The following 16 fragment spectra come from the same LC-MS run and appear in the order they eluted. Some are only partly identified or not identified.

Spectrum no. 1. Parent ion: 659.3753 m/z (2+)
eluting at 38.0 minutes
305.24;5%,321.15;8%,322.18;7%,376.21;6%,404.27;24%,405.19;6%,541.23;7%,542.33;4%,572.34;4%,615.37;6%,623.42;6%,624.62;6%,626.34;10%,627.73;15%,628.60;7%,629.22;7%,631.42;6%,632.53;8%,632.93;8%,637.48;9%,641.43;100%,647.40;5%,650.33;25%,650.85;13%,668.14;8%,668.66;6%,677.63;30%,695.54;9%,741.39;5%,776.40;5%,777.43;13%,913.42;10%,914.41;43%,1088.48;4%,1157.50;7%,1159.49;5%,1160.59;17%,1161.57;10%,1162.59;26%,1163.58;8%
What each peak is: 776.40 y8+, 913.42 y9+ +H, 404.27 b1+ +[TMTpro]-V, 541.23 b2+ +H, 321.15 y2-NH3+, 631.42 y6-NH3+, 376.21 a1+, 641.43 a4+, 650.85 prec-NH3++, 405.19 b1+ isotope
Best hit: [TMTpro]-VHGAAPAAYR as its M+1 isotope (prob. 40%); else something else (prob. 60%)

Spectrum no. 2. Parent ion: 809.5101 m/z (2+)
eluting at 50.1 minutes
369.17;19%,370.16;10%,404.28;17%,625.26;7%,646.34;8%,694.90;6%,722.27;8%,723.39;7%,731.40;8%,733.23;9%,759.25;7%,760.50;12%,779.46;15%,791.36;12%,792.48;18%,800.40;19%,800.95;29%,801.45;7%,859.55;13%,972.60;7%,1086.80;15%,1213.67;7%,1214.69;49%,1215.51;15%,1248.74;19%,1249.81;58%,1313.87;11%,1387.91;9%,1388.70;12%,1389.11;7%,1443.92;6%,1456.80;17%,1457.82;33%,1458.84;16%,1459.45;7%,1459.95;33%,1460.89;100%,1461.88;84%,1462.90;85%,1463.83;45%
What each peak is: 369.17 y3+ +PPR, 1213.67 y8+, 404.28 b1+ +[TMTpro]-V, 646.34 b3+ +QN, 759.25 b4+ +L, 1248.74 b6+ +GK[TMTpro], 731.40 a4+, 800.95 prec-NH3++
Best hit: [TMTpro]-VQNLGK[TMTpro]PPR as its M+1 isotope (prob. 85%); else something else (prob. 15%)

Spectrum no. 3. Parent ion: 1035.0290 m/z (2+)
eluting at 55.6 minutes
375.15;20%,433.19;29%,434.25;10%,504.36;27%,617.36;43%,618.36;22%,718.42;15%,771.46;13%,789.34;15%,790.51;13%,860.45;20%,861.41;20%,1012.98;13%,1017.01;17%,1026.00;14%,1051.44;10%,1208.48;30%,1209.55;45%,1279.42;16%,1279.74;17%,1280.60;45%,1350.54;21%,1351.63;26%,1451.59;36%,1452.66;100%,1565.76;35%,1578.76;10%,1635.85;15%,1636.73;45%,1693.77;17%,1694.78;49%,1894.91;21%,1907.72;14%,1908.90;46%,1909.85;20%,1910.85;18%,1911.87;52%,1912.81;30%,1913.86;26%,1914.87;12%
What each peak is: 375.15 y3+ +AER, 433.19 b1+ +[TMTpro]-Q, 504.36 b2+ +A, 617.36 b3+ +I, 718.42 b4+ +T, 789.34 b5+ +A, 860.45 b6+ +A, 771.46 b5-H2O+, 1026.00 prec-NH3++, 434.25 b1+ isotope, 618.36 b3+ isotope
Best hit: [TMTpro]-QAITAAGTGC[Carbamidomethyl]SAALDAER as its M+2 isotope (prob. 90%)

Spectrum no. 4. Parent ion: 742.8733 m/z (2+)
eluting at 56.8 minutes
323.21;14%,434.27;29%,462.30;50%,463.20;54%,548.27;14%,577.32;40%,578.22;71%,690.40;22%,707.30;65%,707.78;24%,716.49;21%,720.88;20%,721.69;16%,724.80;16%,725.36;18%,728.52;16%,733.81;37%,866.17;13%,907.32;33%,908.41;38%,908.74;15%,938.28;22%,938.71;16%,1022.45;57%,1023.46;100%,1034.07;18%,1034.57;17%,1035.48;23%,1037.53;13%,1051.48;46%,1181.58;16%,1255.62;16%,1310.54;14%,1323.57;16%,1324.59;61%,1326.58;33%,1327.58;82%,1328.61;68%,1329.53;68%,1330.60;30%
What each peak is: 462.30 y3+ +WTR, 577.32 y4+ +D, 434.27 b1+ +[TMTpro]-E, 1022.45 b7+, 733.81 prec-H2O++
Best hit: [TMTpro]-ELASSDDWTR as its M+1 isotope (prob. 50%); else something else (prob. 50%)

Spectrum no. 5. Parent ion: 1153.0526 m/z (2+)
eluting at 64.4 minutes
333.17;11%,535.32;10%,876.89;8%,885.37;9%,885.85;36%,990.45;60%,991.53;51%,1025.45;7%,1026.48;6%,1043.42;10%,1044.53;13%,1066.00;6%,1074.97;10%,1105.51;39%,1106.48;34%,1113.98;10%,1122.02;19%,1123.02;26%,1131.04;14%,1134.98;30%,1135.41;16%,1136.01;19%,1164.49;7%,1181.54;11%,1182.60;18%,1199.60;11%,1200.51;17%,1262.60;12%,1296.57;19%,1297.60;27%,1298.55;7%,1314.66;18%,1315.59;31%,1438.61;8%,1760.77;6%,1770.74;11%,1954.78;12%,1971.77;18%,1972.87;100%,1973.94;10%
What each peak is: 333.17 y3+ +GTR, 1043.42 y10+, 1199.60 y11+ +R, 1314.66 y12+ +D, 885.85 y16++, 535.32 b2+ +[TMTpro]-TE, 990.45 b6+, 1105.51 b7+ +D, 1971.77 b15+, 1025.45 y10-H2O+, 1181.54 y11-H2O+, 1182.60 y11-NH3+, 1296.57 y12-H2O+, 1297.60 y12-NH3+, 876.89 y16-H2O++ or y16-NH3++, 1106.48 b7+ isotope, 1298.55 y12-NH3+ isotope
Best hit: [TMTpro]-TEGPWDDRGPAWSPDGTR as its M+1 isotope (prob. 90%)

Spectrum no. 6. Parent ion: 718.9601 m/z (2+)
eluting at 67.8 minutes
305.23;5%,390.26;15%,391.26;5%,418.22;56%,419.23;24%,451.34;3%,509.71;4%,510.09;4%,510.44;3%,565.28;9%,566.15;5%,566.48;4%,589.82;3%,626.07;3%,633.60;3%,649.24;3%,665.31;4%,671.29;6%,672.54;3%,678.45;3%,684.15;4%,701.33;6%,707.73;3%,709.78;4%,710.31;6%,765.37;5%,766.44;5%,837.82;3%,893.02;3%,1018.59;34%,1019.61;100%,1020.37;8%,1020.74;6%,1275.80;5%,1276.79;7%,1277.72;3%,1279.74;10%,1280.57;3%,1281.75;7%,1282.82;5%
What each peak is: 451.34 y1+ +K[TMTpro], 565.28 y3+ +GG, 765.37 y5+ +TV, 1018.59 y8+ +PGV, 509.71 y8++, 418.22 b1+ +[TMTpro]-I, 671.29 b4+ +PGV, 390.26 a1+
Best hit: [TMTpro]-IPGVTVGGK[TMTpro] as its M+1 isotope (prob. 90%)

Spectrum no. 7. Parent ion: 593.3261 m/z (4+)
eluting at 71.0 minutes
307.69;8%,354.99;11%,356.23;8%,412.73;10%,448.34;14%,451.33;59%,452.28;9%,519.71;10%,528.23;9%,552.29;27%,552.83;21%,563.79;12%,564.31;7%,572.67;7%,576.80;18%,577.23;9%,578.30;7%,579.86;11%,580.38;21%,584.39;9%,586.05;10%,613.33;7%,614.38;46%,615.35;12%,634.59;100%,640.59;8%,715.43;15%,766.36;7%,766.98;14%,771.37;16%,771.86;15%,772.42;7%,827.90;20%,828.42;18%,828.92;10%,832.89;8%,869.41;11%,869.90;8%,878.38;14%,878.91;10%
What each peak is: 451.33 y1+ +K[TMTpro], 614.38 y2+ +Y, 307.69 y2++, 715.43 y3+ +T, 412.73 b5++, 448.34 b6++ +A, 528.23 b7++ +C[Carbamidomethyl], 563.79 b8++ +A, 771.37 b13++, 827.90 b14++ +L, 878.38 b15++ +T, 613.33 y9-H2O++, 869.41 b15-H2O++, 584.39 a3+, 452.28 y1+ isotope, 615.35 y2+ isotope
Best hit: [TMTpro]-HGLVLAC[Carbamidomethyl]AGDAGDLTYK[TMTpro] as its M+1 isotope (prob. 99%)

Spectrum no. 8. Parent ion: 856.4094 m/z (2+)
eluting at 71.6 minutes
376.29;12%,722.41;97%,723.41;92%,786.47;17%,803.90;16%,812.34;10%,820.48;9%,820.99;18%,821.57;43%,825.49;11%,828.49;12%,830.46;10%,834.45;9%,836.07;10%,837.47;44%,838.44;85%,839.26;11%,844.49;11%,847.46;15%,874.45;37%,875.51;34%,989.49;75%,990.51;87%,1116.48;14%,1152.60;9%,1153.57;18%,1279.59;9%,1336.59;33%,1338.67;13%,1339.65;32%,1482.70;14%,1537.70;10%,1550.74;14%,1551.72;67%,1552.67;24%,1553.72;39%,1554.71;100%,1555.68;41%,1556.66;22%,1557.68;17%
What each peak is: 722.41 y5+, 837.47 y6+ +D, 376.29 b1+ +[TMTpro]-A, 874.45 b5+, 989.49 b6+ +D, 1152.60 b7+ +Y, 1338.67 b8+ +W, 820.48 y6-NH3+
Best hit: [TMTpro]-AGYYDDYWPTR as its M+1 isotope (prob. 99%)

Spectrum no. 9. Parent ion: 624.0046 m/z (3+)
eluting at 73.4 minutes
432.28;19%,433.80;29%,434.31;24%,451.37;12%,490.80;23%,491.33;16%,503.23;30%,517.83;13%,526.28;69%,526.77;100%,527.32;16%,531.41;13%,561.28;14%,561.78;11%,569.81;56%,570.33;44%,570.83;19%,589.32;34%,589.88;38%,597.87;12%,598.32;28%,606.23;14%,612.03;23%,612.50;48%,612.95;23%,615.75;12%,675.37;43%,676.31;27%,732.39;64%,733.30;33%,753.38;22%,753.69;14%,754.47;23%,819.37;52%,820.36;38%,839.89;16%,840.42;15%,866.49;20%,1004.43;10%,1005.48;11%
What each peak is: 432.28 y4+, 503.23 y5+ +A, 675.37 y7+ +GN[Deamidated], 732.39 y8+ +G, 819.37 y9+ +S, 1004.43 y11+ +NA, 615.75 y13++ +LL, 753.38 b4+, 866.49 b5+ +L, 569.81 b8++ +NAS, 598.32 b9++ +G, 589.32 b9-H2O++, 733.30 y8+ isotope
Best hit: [TMTpro]-SFTLLNASGGN[Deamidated]AGTVR (prob. 95%)

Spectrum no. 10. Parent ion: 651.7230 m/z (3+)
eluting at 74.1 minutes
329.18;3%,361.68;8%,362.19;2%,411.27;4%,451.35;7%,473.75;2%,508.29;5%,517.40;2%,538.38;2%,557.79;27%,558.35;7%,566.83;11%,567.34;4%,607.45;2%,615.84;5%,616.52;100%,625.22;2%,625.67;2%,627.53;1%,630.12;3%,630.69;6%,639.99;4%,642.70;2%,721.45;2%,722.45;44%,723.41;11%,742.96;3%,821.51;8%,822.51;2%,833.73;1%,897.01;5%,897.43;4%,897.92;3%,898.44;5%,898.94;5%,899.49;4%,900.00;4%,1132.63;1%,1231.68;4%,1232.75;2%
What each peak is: 451.35 y1+ +K[TMTpro], 538.38 y2+ +S, 722.45 y4+ +PS, 361.68 y4++, 821.51 y5+ +V, 411.27 y5++, 517.40 b8++, 1132.63 b9+ +V, 566.83 b9++, 1231.68 b10+ +V, 616.52 b10++, 508.29 b8-H2O++, 557.79 b9-H2O++, 742.96 b13-H2O++, 723.41 y4+ isotope, 822.51 y5+ isotope, 1232.75 b10+ isotope
Best hit: [TMTpro]-AGDTAIISVVPSSK[TMTpro] (prob. 90%)

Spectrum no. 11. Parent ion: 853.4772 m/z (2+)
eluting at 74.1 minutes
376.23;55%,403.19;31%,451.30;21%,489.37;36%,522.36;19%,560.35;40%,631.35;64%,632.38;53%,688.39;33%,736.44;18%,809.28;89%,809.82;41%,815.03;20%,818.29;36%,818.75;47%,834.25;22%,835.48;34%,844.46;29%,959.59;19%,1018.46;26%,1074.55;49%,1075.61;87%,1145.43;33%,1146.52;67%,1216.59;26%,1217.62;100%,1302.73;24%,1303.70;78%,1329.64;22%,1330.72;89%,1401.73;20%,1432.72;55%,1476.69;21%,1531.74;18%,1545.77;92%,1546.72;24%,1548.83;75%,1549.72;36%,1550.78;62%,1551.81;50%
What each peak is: 403.19 y3+ +EVR, 631.35 y5+ +LD, 1145.43 y11+, 1216.59 y12+ +A, 1329.64 y13+ +I, 376.23 b1+ +[TMTpro]-A, 489.37 b2+ +I, 560.35 b3+ +A, 688.39 b5+ +GA, 959.59 b8+ +TGL, 1074.55 b9+ +D, 1302.73 b11+ +LD
Best hit: [TMTpro]-AIAGATGLDLDEVR as its M+1 isotope (prob. 99%)

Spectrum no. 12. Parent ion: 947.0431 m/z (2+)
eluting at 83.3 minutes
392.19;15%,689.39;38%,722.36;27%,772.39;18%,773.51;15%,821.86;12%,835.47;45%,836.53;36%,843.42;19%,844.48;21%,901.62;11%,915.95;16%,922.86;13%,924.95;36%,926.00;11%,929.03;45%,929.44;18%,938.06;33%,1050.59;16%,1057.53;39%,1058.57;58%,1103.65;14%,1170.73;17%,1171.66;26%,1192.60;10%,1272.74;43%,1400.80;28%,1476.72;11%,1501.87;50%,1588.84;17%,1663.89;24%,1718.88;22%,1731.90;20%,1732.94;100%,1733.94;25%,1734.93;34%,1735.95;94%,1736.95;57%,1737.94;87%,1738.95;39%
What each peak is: 772.39 y7+, 843.42 y8+ +A, 1057.53 y10+ +LT, 1170.73 y11+ +I, 1400.80 y13+ +Q[Deamidated]T, 1501.87 y14+ +T, 392.19 b1+ +[TMTpro]-S, 1050.59 b7+, 1192.60 b9+ +AA, 1476.72 b12+ +NAV, 1718.88 b14+ +IE, 1103.65 b8-H2O+, 938.06 prec-H2O++
Best hit: [TMTpro]-STQ[Deamidated]TILTAANAVIER (prob. 45%); else [TMTpro]-STQTILTAAN[Deamidated]AVIER (prob. 25%); else [TMTpro]-STQTILTAANAVIER as its M+1 isotope (prob. 10%); else something else (prob. 20%)
A deamidated peptide is hard to tell from a heavier isotope of the unmodified one.

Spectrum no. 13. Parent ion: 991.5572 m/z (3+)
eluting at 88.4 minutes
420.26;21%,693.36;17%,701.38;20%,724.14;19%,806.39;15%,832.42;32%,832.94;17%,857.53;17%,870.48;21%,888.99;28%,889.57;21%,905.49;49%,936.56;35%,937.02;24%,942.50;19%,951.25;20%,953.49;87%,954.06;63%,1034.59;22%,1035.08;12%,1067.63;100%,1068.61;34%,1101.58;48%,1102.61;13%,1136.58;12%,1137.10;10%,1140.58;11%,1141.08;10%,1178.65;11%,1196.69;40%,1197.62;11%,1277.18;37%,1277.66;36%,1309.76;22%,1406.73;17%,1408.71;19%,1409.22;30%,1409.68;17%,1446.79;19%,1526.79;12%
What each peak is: 701.38 y3+ +YSK[TMTpro], 857.53 y5+ +GV, 1067.63 y7+ +PL, 1196.69 y8+ +E, 1309.76 y9+ +L, 1446.79 y10+ +H, 724.14 y10++, 936.56 y15++, 1034.59 y17++ +PV, 1140.58 y19++ +IV, 1277.18 y22++ +GTD, 420.26 b1+ +[TMTpro]-N[Deamidated], 693.36 b4+ +GTD, 806.39 b5+ +I, 905.49 b6+ +V, 1101.58 b8+ +PV, 1526.79 b13+, 832.42 b14++ +H, 888.99 b15++ +L, 953.49 b16++ +E, 1136.58 b20++, 1178.65 y8-H2O+, 1068.61 y7+ isotope, 1102.61 b8+ isotope, 1197.62 y8+ isotope
Best hit: [TMTpro]-N[Deamidated]GTDIVPVPGATVHLEPLGVYSK[TMTpro] (prob. 90%)

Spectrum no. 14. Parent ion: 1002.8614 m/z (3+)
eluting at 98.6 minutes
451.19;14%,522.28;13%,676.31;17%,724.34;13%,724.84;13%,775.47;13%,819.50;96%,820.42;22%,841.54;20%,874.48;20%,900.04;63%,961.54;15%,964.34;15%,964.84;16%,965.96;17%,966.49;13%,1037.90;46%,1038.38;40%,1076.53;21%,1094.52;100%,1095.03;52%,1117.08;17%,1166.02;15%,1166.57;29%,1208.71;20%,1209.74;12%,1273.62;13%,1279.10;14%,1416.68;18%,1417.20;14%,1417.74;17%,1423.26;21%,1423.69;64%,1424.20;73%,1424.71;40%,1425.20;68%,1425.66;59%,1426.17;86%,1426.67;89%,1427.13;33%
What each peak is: 451.19 y1+ +K[TMTpro], 522.28 y2+ +A, 819.50 y5+ +PTV, 1208.71 y8+ +EFI, 1416.68 y10+ +AD[Cation:Na], 965.96 y14++, 1166.57 y18++, 676.31 b4+, 775.47 b5+ +V, 874.48 b6+ +V, 961.54 b7+ +S, 1076.53 b8+ +D, 900.04 b14++, 964.84 b15++ +E, 1037.90 b16++ +F, 1094.52 b17++ +I, 1279.10 b21++, 1273.62 b10-H2O+, 820.42 y5+ isotope, 1209.74 y8+ isotope
Best hit: [TMTpro]-NAADVVSDQSWLADEFIPTVAK[TMTpro], carrying a sodium ion in place of a proton (+21.982 Da) at an undetermined site (prob. 40%); else something else (prob. 60%)

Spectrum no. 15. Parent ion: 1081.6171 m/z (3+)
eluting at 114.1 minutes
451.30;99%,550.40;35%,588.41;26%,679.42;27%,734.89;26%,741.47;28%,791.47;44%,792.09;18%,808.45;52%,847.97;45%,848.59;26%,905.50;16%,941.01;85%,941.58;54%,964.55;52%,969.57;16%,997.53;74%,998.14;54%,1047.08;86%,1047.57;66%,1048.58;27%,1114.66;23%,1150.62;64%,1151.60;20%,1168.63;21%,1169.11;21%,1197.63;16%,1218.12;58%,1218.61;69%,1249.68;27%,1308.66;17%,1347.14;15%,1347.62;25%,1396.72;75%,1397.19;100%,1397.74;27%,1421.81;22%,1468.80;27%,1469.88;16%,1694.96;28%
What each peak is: 451.30 y1+ +K[TMTpro], 550.40 y2+ +V, 679.42 y3+ +E, 808.45 y4+ +E, 964.55 y6+ +GV, 1150.62 y8+ +AN[Deamidated], 1249.68 y9+ +V, 588.41 b3+ +[TMTpro]-VIA, 969.57 b7+, 1197.63 b9+ +DL, 1468.80 b12+ +GDV, 734.89 b12++, 791.47 b13++ +L, 1694.96 b14+ +I, 847.97 b14++, 905.50 b15++ +D, 941.01 b16++ +A, 997.53 b17++ +L, 1047.08 b18++ +V, 1168.63 b21++ +AN[Deamidated]G, 1218.61 b22++ +V, 1347.62 b24++ +EE, 1397.19 b25++ +V, 1151.60 y8+ isotope, 1469.88 b12+ isotope
Best hit: [TMTpro]-VIAPANVDLGDVLIDALVAN[Deamidated]GVEEVK[TMTpro] (prob. 90%)

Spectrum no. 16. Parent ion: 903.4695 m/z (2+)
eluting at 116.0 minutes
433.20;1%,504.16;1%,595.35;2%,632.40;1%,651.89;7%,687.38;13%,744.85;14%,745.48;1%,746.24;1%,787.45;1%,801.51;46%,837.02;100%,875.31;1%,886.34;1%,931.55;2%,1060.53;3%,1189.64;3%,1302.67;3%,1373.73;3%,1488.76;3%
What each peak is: 433.20 y4+, 504.16 y5+ +A, 632.40 b3+ +[TMTpro]-DLV, 931.55 b6+ +DAL, 1060.53 b7+ +E, 1189.64 b8+ +E, 1302.67 b9+ +L, 1373.73 b10+ +A, 687.38 b10++, 1488.76 b11+ +D, 744.85 b11++
Best hit: [TMTpro]-DLVDALEELADLAD (prob. 90%)

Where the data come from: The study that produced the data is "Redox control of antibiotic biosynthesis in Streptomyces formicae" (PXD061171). This one is from Streptomyces formicae. Sample conditions: material: whole-cell biomass; medium: SFM agar; time: 5 days growth. Digestion: trypsin. Fragmentation was carried out by CID, with Orbitrap Eclipse as the instrument. MS2 resolution: low (0.5 m/z tolerance).